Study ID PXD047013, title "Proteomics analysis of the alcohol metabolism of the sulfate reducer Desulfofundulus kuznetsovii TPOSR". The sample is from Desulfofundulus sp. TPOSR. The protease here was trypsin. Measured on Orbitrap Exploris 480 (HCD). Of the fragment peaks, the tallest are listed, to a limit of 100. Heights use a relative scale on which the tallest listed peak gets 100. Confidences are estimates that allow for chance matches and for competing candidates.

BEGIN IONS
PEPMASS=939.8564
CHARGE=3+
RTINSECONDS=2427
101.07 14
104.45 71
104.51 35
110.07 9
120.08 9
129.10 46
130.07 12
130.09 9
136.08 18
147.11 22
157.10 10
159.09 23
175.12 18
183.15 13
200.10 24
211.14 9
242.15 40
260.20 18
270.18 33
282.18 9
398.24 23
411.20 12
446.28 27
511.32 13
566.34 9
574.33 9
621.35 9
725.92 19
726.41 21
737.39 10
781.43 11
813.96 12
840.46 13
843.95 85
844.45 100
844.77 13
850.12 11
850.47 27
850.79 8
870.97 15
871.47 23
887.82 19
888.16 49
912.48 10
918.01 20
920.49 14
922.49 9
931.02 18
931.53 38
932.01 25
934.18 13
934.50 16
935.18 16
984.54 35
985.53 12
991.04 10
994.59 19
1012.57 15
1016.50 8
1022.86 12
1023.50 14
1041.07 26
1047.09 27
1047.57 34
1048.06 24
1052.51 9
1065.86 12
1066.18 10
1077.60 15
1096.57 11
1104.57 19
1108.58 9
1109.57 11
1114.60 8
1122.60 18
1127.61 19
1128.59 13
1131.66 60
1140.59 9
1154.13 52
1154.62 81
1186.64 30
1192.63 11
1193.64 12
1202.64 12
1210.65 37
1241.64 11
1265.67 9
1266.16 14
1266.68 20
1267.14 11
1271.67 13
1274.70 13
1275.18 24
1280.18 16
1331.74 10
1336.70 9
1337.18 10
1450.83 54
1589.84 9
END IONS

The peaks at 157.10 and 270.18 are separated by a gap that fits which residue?
The gap is 113.08, which matches leucine or isoleucine (L/I), residue mass 113.08.

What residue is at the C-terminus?
Lysine (K).

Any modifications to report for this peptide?
None.

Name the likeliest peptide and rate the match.
GVIQIVDLRHPPTAQDVQLYQWLK, confident

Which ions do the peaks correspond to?
101.07 immonium Q | 110.07 immonium H | 129.10 a2 | 130.09 y1-NH3 | 136.08 immonium Y | 147.11 y1 | 157.10 b2 | 159.09 immonium W | 200.10 internal AQ | 242.15 internal IQ | 260.20 y2 | 270.18 b3 | 398.24 b4 | 446.28 y3 | 511.32 b5 | 566.34 b10++ | 574.33 y4 | 737.39 y5 | 843.95 y14++ | 844.45 y14++ M+1 | 850.12 y21+++ | 850.47 y6 | 870.97 b16++ | 871.47 b16++ M+1 | 887.82 y22+++ | 912.48 y15++ | 920.49 b17++ | 934.18 prec-NH3+++ | 984.54 b18++ | 994.59 b9 | 1041.07 b19++ | 1047.09 y17++ | 1077.60 y8 | 1104.57 y18++ | 1122.60 b20++ | 1131.66 b10 | 1154.13 y19++ | 1154.62 y19++ M+1 | 1186.64 b21++ | 1192.63 y9 | 1193.64 y9 M+1 | 1210.65 y20++ | 1265.67 y21-H2O++ | 1266.16 y21-NH3++ | 1274.70 y21++ | 1589.84 y13